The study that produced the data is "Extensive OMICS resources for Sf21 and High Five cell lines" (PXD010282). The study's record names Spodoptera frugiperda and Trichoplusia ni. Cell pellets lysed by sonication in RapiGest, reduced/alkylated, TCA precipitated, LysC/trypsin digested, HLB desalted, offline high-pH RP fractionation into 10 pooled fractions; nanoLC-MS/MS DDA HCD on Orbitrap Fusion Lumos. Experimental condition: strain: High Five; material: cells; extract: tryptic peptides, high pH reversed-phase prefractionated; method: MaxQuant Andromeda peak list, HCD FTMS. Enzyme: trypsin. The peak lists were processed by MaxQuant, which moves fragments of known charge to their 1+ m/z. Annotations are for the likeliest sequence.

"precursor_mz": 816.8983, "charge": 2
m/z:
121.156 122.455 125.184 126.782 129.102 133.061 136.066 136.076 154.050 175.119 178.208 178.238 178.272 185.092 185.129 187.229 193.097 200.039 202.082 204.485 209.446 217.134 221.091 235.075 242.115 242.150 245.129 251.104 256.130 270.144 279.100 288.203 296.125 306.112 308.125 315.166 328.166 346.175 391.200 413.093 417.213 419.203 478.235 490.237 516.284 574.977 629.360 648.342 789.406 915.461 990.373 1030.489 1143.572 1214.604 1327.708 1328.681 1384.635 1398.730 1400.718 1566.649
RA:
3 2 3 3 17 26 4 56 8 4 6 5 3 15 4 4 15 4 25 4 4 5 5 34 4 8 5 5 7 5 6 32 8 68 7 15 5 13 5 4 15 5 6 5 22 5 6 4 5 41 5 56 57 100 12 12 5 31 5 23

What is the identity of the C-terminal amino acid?
That is arginine (R).

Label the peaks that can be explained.
175.119 y1 +R, 288.203 y2 +L, 915.461 y7, 1030.489 y8 +D, 1143.572 y9 +L, 1214.604 y10 +A, 1327.708 y11 +L, 1398.730 y12 +A, 235.075 b2 +SM[+15.9949], 306.112 b3 +A, 419.203 b4 +L, 490.237 b5 +A, 242.115 b3-CH4SO, 391.200 a4, 185.129 int AL, 136.076 Y immonium

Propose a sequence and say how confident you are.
{"SM[+15.9949]ALALDTFYTDLR": "99%"}